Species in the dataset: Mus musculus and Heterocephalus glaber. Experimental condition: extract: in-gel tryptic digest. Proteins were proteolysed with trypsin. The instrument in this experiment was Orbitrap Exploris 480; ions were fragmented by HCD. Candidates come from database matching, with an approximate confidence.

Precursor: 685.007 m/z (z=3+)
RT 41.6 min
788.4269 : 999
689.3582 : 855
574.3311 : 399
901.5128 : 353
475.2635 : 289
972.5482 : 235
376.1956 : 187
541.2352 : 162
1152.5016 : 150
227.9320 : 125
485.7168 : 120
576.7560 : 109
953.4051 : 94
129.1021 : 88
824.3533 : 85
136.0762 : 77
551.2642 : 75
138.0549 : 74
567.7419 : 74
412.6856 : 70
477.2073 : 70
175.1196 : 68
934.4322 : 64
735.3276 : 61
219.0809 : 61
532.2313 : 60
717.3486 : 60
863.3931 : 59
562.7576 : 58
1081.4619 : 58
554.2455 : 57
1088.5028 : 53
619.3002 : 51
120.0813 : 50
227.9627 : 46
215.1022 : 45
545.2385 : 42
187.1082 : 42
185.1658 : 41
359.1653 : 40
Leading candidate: AM[Oxidation]KGFGTDEQAIVDVVSNR (confidence 0.99)
Modified residues: oxidation on M2
Chemical formula: C86H141N25O31S
Calculated mass: 2051.9946 Da
Explained intensity: 81%
Backbone bonds with an ion: 12 of 18
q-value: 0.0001
Fragment matches:
m/z 120.0813: F immonium
m/z 175.1196: y1+
m/z 187.1082: VS internal
m/z 215.1022: VD internal
m/z 219.0809: b2+
m/z 359.1653: y3-NH3+
m/z 376.1956: y3+
m/z 412.6856: b8++
m/z 475.2635: y4+
m/z 477.2073: b9++
m/z 532.2313: b10-H2O++
m/z 541.2352: b10++
m/z 551.2642: b5+
m/z 574.3311: y5+
m/z 576.7560: b11++
m/z 689.3582: y6+
m/z 788.4269: y7+
m/z 824.3533: b8+
m/z 901.5128: y8+
m/z 953.4051: b9+
m/z 972.5482: y9+
m/z 1081.4619: b10+
m/z 1088.5028: b11-CH4SO+
m/z 1152.5016: b11+